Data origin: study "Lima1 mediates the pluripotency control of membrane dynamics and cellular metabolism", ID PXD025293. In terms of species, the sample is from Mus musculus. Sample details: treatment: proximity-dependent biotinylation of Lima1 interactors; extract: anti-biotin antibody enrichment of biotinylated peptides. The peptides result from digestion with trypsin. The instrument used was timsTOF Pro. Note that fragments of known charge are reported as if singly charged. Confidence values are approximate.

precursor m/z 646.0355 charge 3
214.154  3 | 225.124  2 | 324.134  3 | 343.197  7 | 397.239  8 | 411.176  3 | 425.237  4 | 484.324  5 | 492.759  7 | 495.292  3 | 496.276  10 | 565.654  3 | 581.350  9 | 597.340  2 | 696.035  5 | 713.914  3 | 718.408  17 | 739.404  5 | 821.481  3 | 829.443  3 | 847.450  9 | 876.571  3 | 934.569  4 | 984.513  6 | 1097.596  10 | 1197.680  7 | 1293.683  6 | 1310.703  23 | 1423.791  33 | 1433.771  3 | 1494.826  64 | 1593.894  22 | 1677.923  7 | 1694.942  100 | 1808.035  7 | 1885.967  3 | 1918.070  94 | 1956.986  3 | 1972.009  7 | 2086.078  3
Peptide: QITVAINVLHEHGIVHR
Match confidence: high
Runners-up: none close
Explained intensity: 71% | Order not fixed by the main ion series: N7-V8, G13-R17
Marked peaks:
581.350	y5
718.408	y6
847.450	y7
984.513	y8
492.759	y8(2+)
1097.596	y9
1310.703	y11
1423.791	y12
1494.826	y13
1593.894	y14
1694.942	y15
565.654	y15(3+)
1808.035	y16
343.197	b3
829.443	y7-H2O
1293.683	y11-NH3
739.404	y13-NH3(2+)
1677.923	y15-NH3
225.124	b2-NH3
425.237	b4-NH3
495.292	b5-H2O
496.276	b5-NH3
821.481	b8-H2O
934.569	b9-H2O
214.154	a2